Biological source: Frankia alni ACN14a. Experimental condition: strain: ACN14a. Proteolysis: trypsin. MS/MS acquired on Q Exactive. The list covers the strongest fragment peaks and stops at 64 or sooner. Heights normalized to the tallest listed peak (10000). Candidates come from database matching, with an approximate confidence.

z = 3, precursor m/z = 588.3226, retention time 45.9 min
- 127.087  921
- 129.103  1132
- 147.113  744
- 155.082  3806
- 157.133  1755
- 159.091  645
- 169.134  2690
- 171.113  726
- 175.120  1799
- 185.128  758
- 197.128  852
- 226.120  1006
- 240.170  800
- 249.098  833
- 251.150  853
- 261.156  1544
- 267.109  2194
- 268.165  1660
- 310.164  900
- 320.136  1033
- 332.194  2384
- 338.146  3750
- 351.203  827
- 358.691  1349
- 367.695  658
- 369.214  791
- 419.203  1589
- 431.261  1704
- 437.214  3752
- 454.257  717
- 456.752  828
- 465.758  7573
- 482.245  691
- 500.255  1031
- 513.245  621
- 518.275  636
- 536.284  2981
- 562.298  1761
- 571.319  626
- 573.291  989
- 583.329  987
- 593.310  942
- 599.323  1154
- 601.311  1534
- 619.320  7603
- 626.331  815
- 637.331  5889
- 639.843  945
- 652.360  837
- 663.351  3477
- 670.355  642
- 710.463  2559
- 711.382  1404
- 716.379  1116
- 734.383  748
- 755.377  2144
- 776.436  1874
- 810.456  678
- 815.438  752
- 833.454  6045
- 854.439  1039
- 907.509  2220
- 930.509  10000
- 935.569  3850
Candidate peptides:
  EHAVVTPVPGLTMVAGGK - 0.99
Formula: C78H131N21O23S
Mass error: +0.7 ppm
Intensity explained: 74%
Bond coverage: 15 of 17
Precursor neutral mass: 1761.946 Da
Interpreted peaks: 127.09 -> PG-CO internal, 129.10 -> y1-H2O, 147.11 -> y1, 155.08 -> PG internal, 169.13 -> PV-CO internal, 171.11 -> AV internal, 197.13 -> PV internal, 249.10 -> b2-H2O, 261.16 -> y3, 267.11 -> b2, 268.17 -> PGL internal, 310.16 -> b6-H2O²⁺, 320.14 -> b3-H2O, 332.19 -> y4, 338.15 -> b3, 351.20 -> PVPG internal, 358.69 -> b7-H2O²⁺, 367.70 -> b7²⁺, 369.21 -> PGLT internal, 419.20 -> b4-H2O, 431.26 -> y5, 437.21 -> b4, 456.75 -> b9-H2O²⁺, 465.76 -> b9²⁺, 500.26 -> PGLTM internal, 518.28 -> b5-H2O, 536.28 -> b5, 562.30 -> y6, 599.32 -> PGLTMV internal, 619.32 -> b6-H2O, 637.33 -> b6, 663.35 -> y7, 716.38 -> b14²⁺, 734.38 -> b7, 776.44 -> y8, 815.44 -> b8-H2O, 833.45 -> b8, 930.51 -> b9
Probably mixed in: HLFDLEVPVQATHVR (3+), giving 175.12 -> y1, 251.15 -> b2, 513.25 -> b4, 583.33 -> y5, 626.33 -> b5, 755.38 -> b6, 810.46 -> y7, 854.44 -> b7, 907.51 -> y8